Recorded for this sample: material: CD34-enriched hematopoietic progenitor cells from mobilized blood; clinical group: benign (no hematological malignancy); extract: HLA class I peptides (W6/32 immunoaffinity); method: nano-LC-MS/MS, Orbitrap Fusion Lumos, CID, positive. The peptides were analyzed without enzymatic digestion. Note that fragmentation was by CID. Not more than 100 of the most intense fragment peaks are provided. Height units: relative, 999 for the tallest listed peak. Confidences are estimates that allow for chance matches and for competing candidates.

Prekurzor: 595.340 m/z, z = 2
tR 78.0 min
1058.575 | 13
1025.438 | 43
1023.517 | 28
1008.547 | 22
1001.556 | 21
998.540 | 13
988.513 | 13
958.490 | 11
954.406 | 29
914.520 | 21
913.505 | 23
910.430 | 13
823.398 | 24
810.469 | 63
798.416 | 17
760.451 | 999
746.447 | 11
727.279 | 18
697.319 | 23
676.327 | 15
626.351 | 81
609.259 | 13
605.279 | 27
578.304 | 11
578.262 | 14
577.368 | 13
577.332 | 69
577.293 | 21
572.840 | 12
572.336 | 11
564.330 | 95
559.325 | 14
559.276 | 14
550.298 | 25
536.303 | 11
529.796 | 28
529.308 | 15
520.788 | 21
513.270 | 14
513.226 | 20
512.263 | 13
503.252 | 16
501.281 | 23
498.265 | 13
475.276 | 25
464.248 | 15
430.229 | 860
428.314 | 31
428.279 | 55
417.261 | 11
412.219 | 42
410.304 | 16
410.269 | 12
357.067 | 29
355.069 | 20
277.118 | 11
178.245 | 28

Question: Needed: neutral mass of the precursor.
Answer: That works out to 1188.665 Da: (m/z − 1.00728) × 2.

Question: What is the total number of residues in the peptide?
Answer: Residue count: 11.

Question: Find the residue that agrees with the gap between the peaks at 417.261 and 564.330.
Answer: The residue mass of phenylalanine (F) is 147.068, which matches the gap of 147.069.

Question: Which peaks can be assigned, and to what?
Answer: 412.22 y5-H2O; 417.26 b3; 430.23 y5; 501.28 b9^2+; 520.79 b10-H2O^2+; 529.80 b10^2+; 564.33 b4; 626.35 y7; 760.45 b6; 914.52 b8; 1001.56 b9; 1058.58 b10

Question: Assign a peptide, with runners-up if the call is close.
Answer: FRLFPVPGSGL
Confidence in the match: 99%

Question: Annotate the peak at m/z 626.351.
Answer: That peak, m/z 626.351, is y7: the last 7 residues (PVPGSGL), charge 1+.